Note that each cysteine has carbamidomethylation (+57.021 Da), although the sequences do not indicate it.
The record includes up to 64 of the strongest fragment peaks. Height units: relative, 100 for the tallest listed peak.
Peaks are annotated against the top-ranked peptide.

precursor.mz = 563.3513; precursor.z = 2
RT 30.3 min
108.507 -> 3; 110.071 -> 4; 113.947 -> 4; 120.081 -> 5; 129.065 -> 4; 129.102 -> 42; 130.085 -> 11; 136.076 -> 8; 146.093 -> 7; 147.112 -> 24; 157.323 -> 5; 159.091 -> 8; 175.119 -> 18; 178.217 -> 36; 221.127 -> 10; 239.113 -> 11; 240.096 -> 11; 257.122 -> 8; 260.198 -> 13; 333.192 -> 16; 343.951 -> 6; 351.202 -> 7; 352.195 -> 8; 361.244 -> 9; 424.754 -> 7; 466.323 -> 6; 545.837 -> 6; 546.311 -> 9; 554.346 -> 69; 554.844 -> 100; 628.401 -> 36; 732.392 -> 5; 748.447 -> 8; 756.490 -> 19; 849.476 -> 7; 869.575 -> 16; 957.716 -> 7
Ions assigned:
m/z 147.112: y1 +K
m/z 260.198: y2 +I
m/z 361.244: y3 +T
m/z 628.401: y6 +PAV
m/z 756.490: y7 +K
m/z 869.575: y8 +I
m/z 257.122: b2 +QQ
m/z 129.102: y1-H2O
m/z 130.085: y1-NH3
m/z 239.113: b2-H2O
m/z 240.096: b2-NH3
m/z 352.195: b3-H2O
m/z 748.447: b7-NH3
m/z 849.476: b8-NH3
m/z 424.754: b8-H2O²⁺
m/z 554.346: precursor-H2O²⁺
m/z 554.844: precursor-NH3²⁺
Best hit: QQIKPAVTIK
Estimated probability: 0.99
Mods: none; Mass error: -3.3 ppm; Backbone bonds with an ion: 6 of 9; From protein: COMM domain-containing protein 2 (COMMD2, Q86X83); Protein positions: 142-151; Observed mass: 1124.688 Da; Order not fixed by the main ion series: P5-V7

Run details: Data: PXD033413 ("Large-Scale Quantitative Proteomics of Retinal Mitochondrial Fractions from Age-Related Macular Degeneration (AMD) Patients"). Organism: Homo sapiens. The sample: material: retinal pigment epithelium, organelle-enriched fraction; clinical group: no AMD (Minnesota Grading System stage 1). Digestion: trypsin. Instrument used: Orbitrap Fusion Lumos.